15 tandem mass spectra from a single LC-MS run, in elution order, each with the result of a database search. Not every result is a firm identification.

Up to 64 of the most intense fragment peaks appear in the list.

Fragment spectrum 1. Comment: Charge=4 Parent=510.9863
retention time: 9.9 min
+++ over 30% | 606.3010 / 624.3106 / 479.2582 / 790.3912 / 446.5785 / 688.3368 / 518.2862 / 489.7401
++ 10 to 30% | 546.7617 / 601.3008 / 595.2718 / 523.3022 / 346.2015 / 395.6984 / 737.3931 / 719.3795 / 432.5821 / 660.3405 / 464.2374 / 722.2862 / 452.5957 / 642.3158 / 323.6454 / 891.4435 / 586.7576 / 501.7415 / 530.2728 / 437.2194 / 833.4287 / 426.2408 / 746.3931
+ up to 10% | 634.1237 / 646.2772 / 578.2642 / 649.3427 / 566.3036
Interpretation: VRPS[Phospho]SDLNNSTGQSPHHK
Estimated confidence: about even, 60%
Lower-ranked matches: VRPSS[Phospho]DLNNSTGQSPHHK [less likely, 25%]
Taxon: Homo sapiens
Ions assigned for the first candidate: y7^2+ (395.6984), y8-H2O^2+ (437.2194), y9^2+ (489.7401), y4 (518.2862), y10^2+ (546.7617), y11-NH3^2+ (595.2718), b6-H3PO4 (624.3106), b12-NH3^2+ (646.2772), b6 (722.2862), b7-H3PO4 (737.3931), y7 (790.3912), y8 (891.4435)

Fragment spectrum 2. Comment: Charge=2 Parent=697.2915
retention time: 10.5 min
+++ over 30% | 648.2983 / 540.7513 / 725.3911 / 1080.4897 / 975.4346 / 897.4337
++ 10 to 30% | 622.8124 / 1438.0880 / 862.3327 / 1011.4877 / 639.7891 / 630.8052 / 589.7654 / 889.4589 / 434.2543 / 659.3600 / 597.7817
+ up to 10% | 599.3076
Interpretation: TNS[Phospho]GGGDGPHISSK
Estimated confidence: almost certain, 98%
Taxon: Homo sapiens
Ions assigned: y4 (434.2543), y12-H3PO4^2+ (540.7513), y13-H3PO4^2+ (597.7817), precursor-H3PO4^2+ (648.2983), y7 (725.3911), b10-H3PO4 (862.3327), y9 (897.4337), b11-H3PO4 (975.4346), y11 (1011.4877), y12-H3PO4 (1080.4897)

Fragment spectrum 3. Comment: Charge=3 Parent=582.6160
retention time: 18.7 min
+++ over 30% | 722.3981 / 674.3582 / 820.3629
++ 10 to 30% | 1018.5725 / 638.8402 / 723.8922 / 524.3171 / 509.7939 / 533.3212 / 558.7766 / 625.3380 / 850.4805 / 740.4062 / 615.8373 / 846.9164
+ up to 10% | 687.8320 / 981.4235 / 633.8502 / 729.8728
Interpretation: NSVAGSNPAKPGLGS[Phospho]PGR
Estimated confidence: highly likely, 90%
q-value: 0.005
Taxon: Homo sapiens
Ions assigned: y11-H3PO4^2+ (509.7939), y11^2+ (558.7766), y7-H3PO4 (625.3380), y14-H3PO4^2+ (638.8402), y15-H3PO4^2+ (674.3582), y14^2+ (687.8320), y8-H3PO4 (722.3981), y16-H3PO4^2+ (723.8922), y8 (820.3629), y9-H3PO4 (850.4805), y11-H3PO4 (1018.5725)

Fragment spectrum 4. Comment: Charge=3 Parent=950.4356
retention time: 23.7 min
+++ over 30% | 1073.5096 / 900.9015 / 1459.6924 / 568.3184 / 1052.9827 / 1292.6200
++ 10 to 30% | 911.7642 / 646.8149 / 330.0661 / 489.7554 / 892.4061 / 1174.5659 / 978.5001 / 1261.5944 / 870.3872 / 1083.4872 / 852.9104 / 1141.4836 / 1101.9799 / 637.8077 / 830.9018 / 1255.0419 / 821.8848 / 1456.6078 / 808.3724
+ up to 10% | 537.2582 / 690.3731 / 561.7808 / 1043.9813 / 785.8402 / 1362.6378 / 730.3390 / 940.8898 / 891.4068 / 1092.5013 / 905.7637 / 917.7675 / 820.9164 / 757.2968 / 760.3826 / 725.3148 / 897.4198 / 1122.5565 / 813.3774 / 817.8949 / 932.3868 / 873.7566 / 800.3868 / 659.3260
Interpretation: DRAPKPPTDGSTS[Phospho]PTSTPSEDQEALGK
Estimated confidence: highly likely, 85%
Lower-ranked matches: something unlisted [less likely, 15%]
Taxon: Homo sapiens
Ions assigned: b9^2+ (489.7554), y10^2+ (537.2582), b11^2+ (561.7808), b5 (568.3184), b13-H3PO4^2+ (646.8149), y14^2+ (730.3390), y7 (760.3826), b15-H2O^2+ (785.8402), precursor-H3PO4^3+ (917.7675), b9 (978.5001), y21-H3PO4^2+ (1043.9813), y10 (1073.5096), y22-H3PO4^2+ (1092.5013), b11 (1122.5565), y22^2+ (1141.4836), y11 (1174.5659), y12 (1261.5944), b13-H3PO4 (1292.6200), y13 (1362.6378), y14 (1459.6924)

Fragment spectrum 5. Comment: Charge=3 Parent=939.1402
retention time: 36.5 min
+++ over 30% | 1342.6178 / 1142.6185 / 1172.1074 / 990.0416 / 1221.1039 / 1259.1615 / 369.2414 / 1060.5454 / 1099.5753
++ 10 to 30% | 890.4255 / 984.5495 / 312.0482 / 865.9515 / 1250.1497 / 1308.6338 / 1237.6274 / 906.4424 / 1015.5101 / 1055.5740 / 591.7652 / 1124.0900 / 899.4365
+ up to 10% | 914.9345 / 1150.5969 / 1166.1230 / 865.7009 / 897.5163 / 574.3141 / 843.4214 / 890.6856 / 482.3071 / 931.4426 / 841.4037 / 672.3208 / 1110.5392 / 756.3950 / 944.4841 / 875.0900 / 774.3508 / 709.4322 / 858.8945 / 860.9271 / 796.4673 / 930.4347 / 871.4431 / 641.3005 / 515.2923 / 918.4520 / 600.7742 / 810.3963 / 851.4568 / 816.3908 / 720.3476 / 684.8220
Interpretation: TVSSPPTS[Phospho]PRPGSAATVSASTSNIIPPR
Estimated confidence: more likely than not, 80%
Lower-ranked matches: TVSSPPT[Phospho]SPRPGSAATVSASTSNIIPPR [less likely, 5%]; something unlisted [less likely, 15%]
Taxon: Homo sapiens
Ions assigned for the first candidate: y4 (482.3071), y6 (709.4322), y7 (796.4673), y25^3+ (843.4214), y8 (897.5163), y9 (984.5495), y20^2+ (990.0416), y10 (1055.5740), y11 (1142.6185), y24-H3PO4^2+ (1172.1074), y24^2+ (1221.1039), y26-H3PO4^2+ (1259.1615)

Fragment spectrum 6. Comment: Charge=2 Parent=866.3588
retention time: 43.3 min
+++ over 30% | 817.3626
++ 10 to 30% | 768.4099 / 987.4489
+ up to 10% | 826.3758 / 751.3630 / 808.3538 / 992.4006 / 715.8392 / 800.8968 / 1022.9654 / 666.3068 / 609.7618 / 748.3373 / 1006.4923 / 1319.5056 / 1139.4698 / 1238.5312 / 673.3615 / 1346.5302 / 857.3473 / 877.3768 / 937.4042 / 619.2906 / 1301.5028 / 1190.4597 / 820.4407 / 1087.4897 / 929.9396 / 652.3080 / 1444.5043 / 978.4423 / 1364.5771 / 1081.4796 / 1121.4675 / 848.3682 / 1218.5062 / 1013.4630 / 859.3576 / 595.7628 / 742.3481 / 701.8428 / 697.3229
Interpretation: [Acetyl]-ARGS[Phospho]VSDEEMMELR
Estimated confidence: highly likely, 85%
Lower-ranked matches: something unlisted [less likely, 15%]
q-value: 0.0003
Taxon: Homo sapiens
Ions assigned: b7-H3PO4 (697.3229), precursor-H3PO4^2+ (817.3626), precursor-H2O^2+ (857.3473), y7 (937.4042), y9 (1139.4698), y10 (1238.5312), b12-H3PO4 (1346.5302), y12-H3PO4 (1364.5771), b12 (1444.5043)

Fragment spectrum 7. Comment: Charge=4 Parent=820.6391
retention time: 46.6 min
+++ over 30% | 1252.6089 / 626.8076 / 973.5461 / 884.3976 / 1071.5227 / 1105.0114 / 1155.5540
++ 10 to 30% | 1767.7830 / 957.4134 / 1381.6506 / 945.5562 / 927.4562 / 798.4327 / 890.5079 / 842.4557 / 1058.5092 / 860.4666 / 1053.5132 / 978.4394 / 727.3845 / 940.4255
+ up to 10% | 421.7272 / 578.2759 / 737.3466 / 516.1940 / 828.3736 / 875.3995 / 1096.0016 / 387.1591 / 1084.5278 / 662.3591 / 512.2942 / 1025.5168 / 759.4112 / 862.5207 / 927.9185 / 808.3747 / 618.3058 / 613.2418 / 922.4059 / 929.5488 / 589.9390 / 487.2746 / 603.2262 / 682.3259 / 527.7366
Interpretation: T[Phospho]PPRDLPTIPGVTSPSSDEPPMEASQSHLR
Estimated confidence: almost certain, 99%
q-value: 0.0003
Taxon: Homo sapiens
Ions assigned: b9-H3PO4^2+ (487.2746), y4 (512.2942), int(PSSDE) (516.1940), y10^2+ (578.2759), y16^3+ (589.9390), int(PSSDEP) (613.2418), y11^2+ (626.8076), b6-H3PO4 (662.3591), y12-H2O^2+ (682.3259), y6 (727.3845), b7-H3PO4 (759.4112), b8-H3PO4 (860.4666), y16-H2O^2+ (875.3995), y16^2+ (884.3976), y8 (927.4562), y17^2+ (927.9185), b8-H2O (940.4255), b9-H3PO4 (973.5461), y18^2+ (978.4394), b9-H2O (1053.5132), y9 (1058.5092), b9 (1071.5227), y21-H2O^2+ (1096.0016), y21^2+ (1105.0114), y10 (1155.5540), y11 (1252.6089), y12 (1381.6506), y16 (1767.7830)

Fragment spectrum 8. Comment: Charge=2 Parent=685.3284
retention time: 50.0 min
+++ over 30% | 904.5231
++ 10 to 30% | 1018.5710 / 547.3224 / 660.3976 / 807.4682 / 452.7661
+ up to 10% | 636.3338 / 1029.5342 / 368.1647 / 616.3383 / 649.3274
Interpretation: SS[Phospho]PNPFITGLTR
Estimated confidence: more likely than not, 70%
Lower-ranked matches: S[Phospho]SPNPFITGLTR [less likely, 15%]
Taxon: Homo sapiens
Ions assigned for the first candidate: y8^2+ (452.7661), y5 (547.3224), precursor-H3PO4^2+ (636.3338), y6 (660.3976), y7 (807.4682), y8 (904.5231), y9 (1018.5710)

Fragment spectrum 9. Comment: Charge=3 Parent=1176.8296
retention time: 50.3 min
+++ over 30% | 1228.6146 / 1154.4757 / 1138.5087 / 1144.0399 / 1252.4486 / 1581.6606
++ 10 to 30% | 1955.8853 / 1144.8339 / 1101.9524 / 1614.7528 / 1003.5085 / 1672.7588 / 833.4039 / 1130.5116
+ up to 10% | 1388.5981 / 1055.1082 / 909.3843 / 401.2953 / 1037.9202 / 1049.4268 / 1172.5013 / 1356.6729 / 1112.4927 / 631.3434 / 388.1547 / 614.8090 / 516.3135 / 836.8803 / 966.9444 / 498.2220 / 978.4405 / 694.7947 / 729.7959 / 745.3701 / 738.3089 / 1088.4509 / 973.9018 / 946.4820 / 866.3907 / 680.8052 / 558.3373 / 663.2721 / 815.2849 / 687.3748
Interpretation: [Acetyl]-MDVAES[Phospho]PERDPHSPEDEEQPQGLSDDDILR
Estimated confidence: highly likely, 90%
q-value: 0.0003
Taxon: Homo sapiens
Ions assigned: b3 (388.1547), y4 (516.3135), y11^2+ (614.8090), y5 (631.3434), int(PHSPED) (663.2721), b12-H3PO4^2+ (694.7947), b13-H3PO4^2+ (738.3089), y7 (833.4039), y8 (946.4820), y17^2+ (978.4405), y9 (1003.5085), b18-H3PO4^2+ (1037.9202), b19-H3PO4^2+ (1101.9524), y20-NH3^2+ (1130.5116), b10-H3PO4 (1154.4757), y11 (1228.6146), b10 (1252.4486), y12 (1356.6729), b12-H3PO4 (1388.5981), y14 (1614.7528), y17 (1955.8853)

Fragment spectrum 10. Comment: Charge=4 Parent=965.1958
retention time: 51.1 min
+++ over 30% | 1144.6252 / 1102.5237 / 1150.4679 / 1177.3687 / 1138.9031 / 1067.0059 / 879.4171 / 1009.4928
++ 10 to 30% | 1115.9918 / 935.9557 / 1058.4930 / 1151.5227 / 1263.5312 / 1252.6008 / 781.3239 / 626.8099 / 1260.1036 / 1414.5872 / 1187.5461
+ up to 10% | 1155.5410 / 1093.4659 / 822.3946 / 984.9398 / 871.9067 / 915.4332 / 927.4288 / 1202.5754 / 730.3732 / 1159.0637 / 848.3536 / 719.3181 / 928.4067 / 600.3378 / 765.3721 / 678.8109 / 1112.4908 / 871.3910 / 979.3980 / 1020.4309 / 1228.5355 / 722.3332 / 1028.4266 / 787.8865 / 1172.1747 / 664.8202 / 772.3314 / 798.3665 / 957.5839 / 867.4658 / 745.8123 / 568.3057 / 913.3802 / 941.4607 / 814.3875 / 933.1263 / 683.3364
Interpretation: TVKPVENKDDDDSIADFLNS[Phospho]DEEEDRVSLQNLK
Estimated confidence: highly likely, 90%
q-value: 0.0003
Taxon: Homo sapiens
Ions assigned: int(PVENK) (568.3057), b12^2+ (678.8109), int(PVENKD) (683.3364), b13^2+ (722.3332), y12^2+ (730.3732), y13^2+ (787.8865), b15^2+ (814.3875), y14-H3PO4^2+ (822.3946), y14^2+ (871.3910), b16^2+ (871.9067), y15-H3PO4^2+ (879.4171), y15^2+ (928.4067), y16-H3PO4^2+ (935.9557), y8 (957.5839), y16^2+ (984.9398), y17-H3PO4^2+ (1009.4928), y17^2+ (1058.4930), y18-H3PO4^2+ (1067.0059), y19-H3PO4^2+ (1102.5237), y18^2+ (1115.9918), y19^2+ (1151.5227), y20-H3PO4^2+ (1159.0637), y21-H3PO4^2+ (1202.5754), y22-H3PO4^2+ (1260.1036)

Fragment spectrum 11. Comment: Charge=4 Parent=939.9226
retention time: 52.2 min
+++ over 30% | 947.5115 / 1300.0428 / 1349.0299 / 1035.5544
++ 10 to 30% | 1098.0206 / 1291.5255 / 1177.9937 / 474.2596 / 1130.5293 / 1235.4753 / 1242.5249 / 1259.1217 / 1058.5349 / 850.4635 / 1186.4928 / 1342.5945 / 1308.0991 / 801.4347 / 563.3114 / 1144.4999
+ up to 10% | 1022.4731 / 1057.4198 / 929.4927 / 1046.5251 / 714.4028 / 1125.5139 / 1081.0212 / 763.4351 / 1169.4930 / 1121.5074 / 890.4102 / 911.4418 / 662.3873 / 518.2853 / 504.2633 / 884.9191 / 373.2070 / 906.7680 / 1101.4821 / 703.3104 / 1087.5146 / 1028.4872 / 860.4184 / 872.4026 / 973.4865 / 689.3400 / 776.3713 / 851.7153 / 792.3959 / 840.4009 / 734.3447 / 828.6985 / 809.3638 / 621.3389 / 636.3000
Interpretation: NLLEENFEEHSMS[Phospho]PEREMGNENIPSTVSTISR
Estimated confidence: highly likely, 85%
Lower-ranked matches: NLLEENFEEHS[Phospho]MSPEREMGNENIPSTVSTISR [less likely, 5%]
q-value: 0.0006
Taxon: Homo sapiens
Ions assigned for the first candidate: y7-H2O^2+ (373.2070), y9^2+ (474.2596), y5 (563.3114), y6 (662.3873), y7 (763.4351), y8 (850.4635), b7 (860.4184), y9-H2O (929.4927), y9 (947.5115), b9-NH3 (1101.4821), y22-H2O^2+ (1242.5249), b22-H3PO4^2+ (1300.0428), b11 (1342.5945), b22^2+ (1349.0299)

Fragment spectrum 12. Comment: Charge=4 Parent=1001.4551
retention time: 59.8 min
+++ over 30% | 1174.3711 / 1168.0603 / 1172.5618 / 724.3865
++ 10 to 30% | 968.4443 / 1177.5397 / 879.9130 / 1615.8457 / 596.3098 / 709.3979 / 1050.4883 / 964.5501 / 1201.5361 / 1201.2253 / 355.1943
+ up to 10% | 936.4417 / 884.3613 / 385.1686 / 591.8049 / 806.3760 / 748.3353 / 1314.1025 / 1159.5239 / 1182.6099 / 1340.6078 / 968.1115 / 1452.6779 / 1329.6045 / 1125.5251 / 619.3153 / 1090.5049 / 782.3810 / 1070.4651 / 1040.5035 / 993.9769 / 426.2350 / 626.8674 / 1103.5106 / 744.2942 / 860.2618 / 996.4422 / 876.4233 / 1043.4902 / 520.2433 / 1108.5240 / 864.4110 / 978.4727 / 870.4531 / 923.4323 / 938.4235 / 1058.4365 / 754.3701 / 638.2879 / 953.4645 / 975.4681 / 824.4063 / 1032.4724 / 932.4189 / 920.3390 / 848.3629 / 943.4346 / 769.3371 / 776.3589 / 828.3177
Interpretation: DSSLPGDLHVTSGPES[Phospho]PFNNIFNDVDKSEDLPSHQK
Estimated confidence: about even, 40%
Lower-ranked matches: DSSLPGDLHVTS[Phospho]GPESPFNNIFNDVDKSEDLPSHQK [less likely, 15%]; DSS[Phospho]LPGDLHVTSGPESPFNNIFNDVDKSEDLPSHQK [less likely, 15%]; DS[Phospho]SLPGDLHVTSGPESPFNNIFNDVDKSEDLPSHQK [less likely, 10%]; something unlisted [less likely, 20%]
Ions assigned for the first candidate: y6^2+ (355.1943), b4-H2O (385.1686), y5 (596.3098), int(PGDLHV) (619.3153), y6 (709.3979), y14^2+ (806.3760), y7 (824.4063), y15^2+ (879.9130), y16^2+ (936.4417), y8 (953.4645), y9 (1040.5035), y18^2+ (1050.4883), y20^2+ (1172.5618)

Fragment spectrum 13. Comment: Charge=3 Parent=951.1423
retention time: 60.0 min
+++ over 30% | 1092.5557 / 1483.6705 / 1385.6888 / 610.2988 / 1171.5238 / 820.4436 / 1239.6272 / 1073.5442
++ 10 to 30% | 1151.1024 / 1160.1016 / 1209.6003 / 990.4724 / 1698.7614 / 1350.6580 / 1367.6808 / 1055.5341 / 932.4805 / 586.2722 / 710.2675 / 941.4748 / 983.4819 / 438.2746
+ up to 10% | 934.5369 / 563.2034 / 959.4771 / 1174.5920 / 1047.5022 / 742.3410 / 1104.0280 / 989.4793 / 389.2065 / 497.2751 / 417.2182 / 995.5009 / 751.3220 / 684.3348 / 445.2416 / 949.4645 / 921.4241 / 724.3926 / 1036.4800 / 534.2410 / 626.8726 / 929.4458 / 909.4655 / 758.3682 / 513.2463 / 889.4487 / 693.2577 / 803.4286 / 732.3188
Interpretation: SLSFPILNPALSQPSQPSS[Phospho]PLPGSHGR
Estimated confidence: highly likely, 85%
Lower-ranked matches: something unlisted [less likely, 15%]
Taxon: Homo sapiens
Ions assigned: b4-H2O (417.2182), int(PILN) (438.2746), y9-H3PO4^2+ (445.2416), int(PALSQ) (497.2751), y5 (513.2463), y11^2+ (586.2722), y6 (610.2988), y14^2+ (742.3410), y8-NH3 (803.4286), y8 (820.4436), y9-H3PO4 (889.4487), y19-H3PO4^2+ (941.4748), y19^2+ (990.4724), y20^2+ (1047.5022), y11-H3PO4 (1073.5442), y21^2+ (1104.0280), y23-H3PO4^2+ (1160.1016), y11 (1171.5238), y14-H3PO4 (1385.6888), y14 (1483.6705), y16 (1698.7614)

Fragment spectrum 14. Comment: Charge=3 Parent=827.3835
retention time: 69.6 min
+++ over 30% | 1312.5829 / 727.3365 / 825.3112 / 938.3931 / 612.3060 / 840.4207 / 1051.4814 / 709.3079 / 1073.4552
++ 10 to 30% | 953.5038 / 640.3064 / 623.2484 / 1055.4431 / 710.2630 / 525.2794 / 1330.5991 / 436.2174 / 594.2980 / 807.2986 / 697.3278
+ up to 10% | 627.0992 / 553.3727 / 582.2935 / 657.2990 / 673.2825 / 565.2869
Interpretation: EGPLGWSSDGSLGSVLLDSPSS[Phospho]PR
Estimated confidence: more likely than not, 65%
Lower-ranked matches: EGPLGWSSDGSLGSVLLDSPS[Phospho]SPR [less likely, 25%]
Taxon: Homo sapiens
Ions assigned for the first candidate: b5-H2O (436.2174), y5-H3PO4 (525.2794), y6-H3PO4 (612.3060), y5 (623.2484), b6 (640.3064), b7 (727.3365), y7-H2O (807.2986), y7 (825.3112), y8-H3PO4 (840.4207), y8 (938.3931), y9-H3PO4 (953.5038), y9 (1051.4814), b11-H2O (1055.4431), b11 (1073.4552), b14-H2O (1312.5829), b14 (1330.5991)

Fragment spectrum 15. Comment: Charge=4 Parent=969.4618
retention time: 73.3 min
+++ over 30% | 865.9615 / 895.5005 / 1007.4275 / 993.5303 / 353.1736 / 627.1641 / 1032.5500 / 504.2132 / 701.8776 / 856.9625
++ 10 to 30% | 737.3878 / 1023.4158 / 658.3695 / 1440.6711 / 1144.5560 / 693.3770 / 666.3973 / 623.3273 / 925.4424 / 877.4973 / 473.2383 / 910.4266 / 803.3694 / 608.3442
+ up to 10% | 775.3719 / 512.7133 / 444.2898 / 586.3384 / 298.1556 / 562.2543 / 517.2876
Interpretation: [Gln->pyro-Glu]-QIQPSPPWSYDQSY[Phospho]QYLGSIASPSVHPATPISPGR
Estimated confidence: less likely, 20%
Lower-ranked matches: [Gln->pyro-Glu]-QIQPSPPWSY[Phospho]DQSYQYLGSIASPSVHPATPISPGR [less likely, 15%]; [Gln->pyro-Glu]-QIQPSPPWSYDQSYQY[Phospho]LGSIASPSVHPATPISPGR [less likely, 10%]; [Gln->pyro-Glu]-QIQPS[Phospho]PPWSYDQSYQYLGSIASPSVHPATPISPGR [less likely, 5%]; something unlisted [about even, 50%]
Ions assigned for the first candidate: y6-H2O (608.3442), y13^2+ (658.3695), y14^2+ (701.8776), y15^2+ (737.3878), y18-H2O^2+ (856.9625), y18^2+ (865.9615), y9-H2O (877.4973), y9 (895.5005), y10 (1032.5500)

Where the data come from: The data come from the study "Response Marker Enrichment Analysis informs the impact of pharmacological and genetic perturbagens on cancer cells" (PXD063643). The biological source of the sample is Homo sapiens. Recorded for this sample: strain: P31/FUJ; material: acute myeloid leukaemia cell line cells; health: acute myeloid leukaemia; treatment: cytarabine; dose: 2 µM; time: 24 h; extract: phosphopeptide enrichment (TiO2). Digestion was done with trypsin. The spectra were recorded on Q Exactive.